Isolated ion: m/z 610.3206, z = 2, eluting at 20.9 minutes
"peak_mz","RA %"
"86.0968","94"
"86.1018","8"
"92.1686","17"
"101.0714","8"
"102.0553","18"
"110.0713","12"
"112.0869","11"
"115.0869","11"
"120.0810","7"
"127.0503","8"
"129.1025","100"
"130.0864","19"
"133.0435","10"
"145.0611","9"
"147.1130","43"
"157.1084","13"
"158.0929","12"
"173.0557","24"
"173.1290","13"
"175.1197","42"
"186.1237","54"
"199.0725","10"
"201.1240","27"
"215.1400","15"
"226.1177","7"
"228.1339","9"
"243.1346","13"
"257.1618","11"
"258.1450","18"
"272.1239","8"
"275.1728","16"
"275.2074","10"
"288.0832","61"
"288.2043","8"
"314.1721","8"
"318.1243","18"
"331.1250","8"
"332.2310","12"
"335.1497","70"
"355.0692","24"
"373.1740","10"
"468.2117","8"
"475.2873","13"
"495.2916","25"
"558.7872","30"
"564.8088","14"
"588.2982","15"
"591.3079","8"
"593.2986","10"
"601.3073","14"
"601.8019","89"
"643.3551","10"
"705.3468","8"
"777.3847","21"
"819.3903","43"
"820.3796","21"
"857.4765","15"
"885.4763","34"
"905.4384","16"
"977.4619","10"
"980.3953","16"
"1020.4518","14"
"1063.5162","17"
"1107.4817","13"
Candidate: RGTTVQLEC[+57.0215]R
Match probability: 0.99
Modifications: carbamidomethylation on C9 | Cleavages seen: 6 of 9 | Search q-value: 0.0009 | From protein: Neurofascin (Nfasc, Q810U3) | Residues: 535-544
Peak assignments:
- imm L/I, 86.10
- imm Q, 101.07
- imm E, 102.06
- imm R-NH3, 112.09
- imm C(cam), 133.04
- y1-H2O, 157.11
- y1-NH3, 158.09
- y1, 175.12
- y2-NH3, 318.12
- y2, 335.15
- precursor-H2O²⁺, 601.31
- precursor-NH3²⁺, 601.80
- b6, 643.36
- y5, 705.35
- b8, 885.48
- y7, 905.44
- y9, 1063.52

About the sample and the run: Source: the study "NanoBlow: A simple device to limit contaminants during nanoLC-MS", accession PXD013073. The specimen is from Mus musculus. The sample: material: brain tryptic digest; dose: 100 ng peptide injected. Protease used: trypsin. The mass spectrometer used was Q Exactive, with HCD as the fragmentation method.